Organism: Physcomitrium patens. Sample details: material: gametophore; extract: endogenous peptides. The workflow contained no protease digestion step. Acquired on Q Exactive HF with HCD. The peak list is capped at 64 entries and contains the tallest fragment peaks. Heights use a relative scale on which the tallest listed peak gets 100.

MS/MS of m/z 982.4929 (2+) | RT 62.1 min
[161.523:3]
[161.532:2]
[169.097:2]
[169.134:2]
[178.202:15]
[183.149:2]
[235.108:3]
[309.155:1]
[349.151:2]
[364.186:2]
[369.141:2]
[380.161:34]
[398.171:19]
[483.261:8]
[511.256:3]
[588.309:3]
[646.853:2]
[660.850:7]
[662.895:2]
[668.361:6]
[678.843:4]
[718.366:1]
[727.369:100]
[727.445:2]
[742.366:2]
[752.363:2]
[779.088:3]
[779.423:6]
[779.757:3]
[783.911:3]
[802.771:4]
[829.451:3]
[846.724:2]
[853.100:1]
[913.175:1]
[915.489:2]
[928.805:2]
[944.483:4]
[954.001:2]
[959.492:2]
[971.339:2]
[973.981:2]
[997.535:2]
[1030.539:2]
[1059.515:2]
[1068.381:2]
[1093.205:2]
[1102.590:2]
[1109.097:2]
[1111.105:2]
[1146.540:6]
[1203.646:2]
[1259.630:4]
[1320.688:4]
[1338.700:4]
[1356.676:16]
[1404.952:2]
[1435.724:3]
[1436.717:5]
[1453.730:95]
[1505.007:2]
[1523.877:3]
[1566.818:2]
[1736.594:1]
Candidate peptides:
1. FSYLPPLSDDQIARQVD - 99%
Mods: none; Precursor error: +1.3 ppm; Cleavages seen: 10 of 16; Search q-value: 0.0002; Neutral mass: 1962.971 Da; Residues whose order the peaks leave open: F1-S2, Q11-I12, A13-D17
Interpreted peaks:
b2 235.11
internal-SYL 364.19
b3-H2O 380.16
b3 398.17
a4 483.26
b4 511.26
y5 588.31
y12++ 678.84
y13-H2O++ 718.37
y13++ 727.37
y14++ 783.91
y7 829.45
y8 944.48
p-NH3++ 973.98
y9 1059.52
y10 1146.54
y11 1259.63
y12 1356.68
y13-H2O 1435.72
y13-NH3 1436.72
y13 1453.73
y14 1566.82